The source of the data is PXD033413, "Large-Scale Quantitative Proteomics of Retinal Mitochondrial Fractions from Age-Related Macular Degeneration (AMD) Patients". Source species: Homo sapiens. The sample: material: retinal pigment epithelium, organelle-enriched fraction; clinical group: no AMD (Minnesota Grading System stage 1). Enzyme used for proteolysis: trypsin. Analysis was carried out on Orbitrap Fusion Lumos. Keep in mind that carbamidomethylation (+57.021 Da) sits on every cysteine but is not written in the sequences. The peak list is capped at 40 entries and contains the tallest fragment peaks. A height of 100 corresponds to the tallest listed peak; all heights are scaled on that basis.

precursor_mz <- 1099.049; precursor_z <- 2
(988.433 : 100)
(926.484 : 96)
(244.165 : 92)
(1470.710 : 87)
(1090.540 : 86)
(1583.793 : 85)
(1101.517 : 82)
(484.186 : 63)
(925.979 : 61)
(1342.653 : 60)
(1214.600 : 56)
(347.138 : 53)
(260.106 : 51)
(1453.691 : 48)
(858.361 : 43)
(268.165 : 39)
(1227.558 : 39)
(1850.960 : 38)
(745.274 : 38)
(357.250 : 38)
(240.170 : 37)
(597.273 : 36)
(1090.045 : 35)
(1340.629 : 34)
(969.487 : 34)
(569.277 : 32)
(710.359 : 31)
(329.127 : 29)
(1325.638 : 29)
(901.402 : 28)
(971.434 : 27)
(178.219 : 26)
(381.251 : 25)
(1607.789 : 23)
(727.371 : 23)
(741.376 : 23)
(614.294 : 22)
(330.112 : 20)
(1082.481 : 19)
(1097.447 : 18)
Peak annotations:
- 244.165: y2
- 260.106: b2
- 268.165: PGI internal
- 329.127: b3-H2O
- 330.112: b3-NH3
- 347.138: b3
- 357.250: y3
- 381.251: PGII internal
- 484.186: b5-NH3
- 597.273: b6-NH3
- 614.294: b6
- 710.359: b7-NH3
- 727.371: b7
- 741.376: y6
- 901.402: y7
- 925.979: y16(2+)
- 926.484: y16(2+) 13C
- 969.487: y17(2+)
- 988.433: y8
- 1090.045: p-H2O(2+)
- 1090.540: p-NH3(2+)
- 1101.517: y9
- 1214.600: y10
- 1325.638: y11-NH3
- 1342.653: y11
- 1453.691: y12-NH3
- 1470.710: y12
- 1583.793: y13
- 1850.960: y16
Proposed peptide: QMSPGIIQQLLSCSCHLPK (confidence 0.99)
Modified residues: only the fixed ones; Molecular formula: C93H157N27O28S3; Theoretical neutral mass: 2196.0854 Da; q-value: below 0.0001; From protein: Zinc transporter ZIP12 (SLC39A12, Q504Y0); Precursor neutral mass: 2196.083 Da